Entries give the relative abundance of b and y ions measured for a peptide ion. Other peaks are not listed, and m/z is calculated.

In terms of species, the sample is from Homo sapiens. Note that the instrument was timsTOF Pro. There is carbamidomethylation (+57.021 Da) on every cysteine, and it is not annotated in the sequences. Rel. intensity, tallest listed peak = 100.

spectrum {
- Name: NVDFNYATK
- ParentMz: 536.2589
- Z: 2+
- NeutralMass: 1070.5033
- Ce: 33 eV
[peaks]
482.261/87 <y4+>
596.304/71 <y5+>
743.372/99 <y6+>
858.399/100 <y7+>
957.468/81 <y8+>
}

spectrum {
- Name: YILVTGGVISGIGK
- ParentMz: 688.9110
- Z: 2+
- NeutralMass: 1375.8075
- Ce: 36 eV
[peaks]
390.239/100 <b3+>
461.272/72 <y5+>
673.424/74 <y7+>
730.446/34 <y8+>
787.467/60 <y9+>
888.515/73 <y10+>
987.583/76 <y11+>
1100.667/33 <y12+>
}

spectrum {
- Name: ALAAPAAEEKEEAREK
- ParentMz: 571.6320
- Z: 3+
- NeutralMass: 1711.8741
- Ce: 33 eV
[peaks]
503.294/47 <y4+>
541.280/41 <b11++>
609.802/49 <y10++>
632.336/81 <y5+>
645.320/44 <y11++>
693.847/100 <y12++>
729.365/58 <y13++>
761.379/55 <y6+>
764.884/22 <y14++>
889.474/31 <y7+>
1018.516/38 <y8+>
1147.559/28 <y9+>
1289.633/39 <y11+>
}

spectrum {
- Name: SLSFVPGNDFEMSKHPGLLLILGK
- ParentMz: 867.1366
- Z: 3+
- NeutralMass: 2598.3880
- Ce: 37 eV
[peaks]
288.155/47 <b3+>
317.218/47 <y3+>
430.302/33 <y4+>
435.224/55 <b4+>
462.318/55 <y9++>
530.847/55 <y10++>
534.292/39 <b5+>
631.345/23 <b6+>
923.629/26 <y9+>
985.032/62 <y18++>
1033.559/100 <y19++>
1060.688/29 <y10+>
1083.093/42 <y20++>
1200.143/29 <y22++>
}

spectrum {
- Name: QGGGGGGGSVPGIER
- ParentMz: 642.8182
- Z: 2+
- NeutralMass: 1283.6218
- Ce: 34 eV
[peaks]
357.152/94 <b5+>
471.195/100 <b7+>
474.267/54 <y4+>
571.320/97 <y5+>
670.388/67 <y6+>
814.442/69 <y8+>
871.463/60 <y9+>
928.485/61 <y10+>
985.506/33 <y11+>
1042.528/78 <y12+>
1099.549/53 <y13+>
1156.571/56 <y14+>
}

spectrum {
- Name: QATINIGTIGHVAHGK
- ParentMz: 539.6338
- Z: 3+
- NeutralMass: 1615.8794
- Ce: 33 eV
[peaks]
341.193/70 <y3+>
353.193/63 <y7++>
412.230/42 <y4+>
460.259/78 <y9++>
488.770/76 <y10++>
511.299/50 <y5+>
545.312/100 <y11++>
602.333/86 <y12++>
648.358/7 <y6+>
705.379/96 <y7+>
707.383/52 <b14++>
735.894/61 <b15++>
818.463/56 <y8+>
919.511/36 <y9+>
976.532/52 <y10+>
}

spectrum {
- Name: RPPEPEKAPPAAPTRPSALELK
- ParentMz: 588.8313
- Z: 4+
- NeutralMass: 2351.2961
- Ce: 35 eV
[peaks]
453.246/100 <b8++>
480.257/8 <b4+>
675.891/87 <y13++>
706.352/77 <b6+>
724.417/92 <y14++>
757.445/71 <y7+>
834.447/48 <b7+>
905.484/17 <b8+>
1047.061/54 <b20++>
1111.647/61 <y10+>
}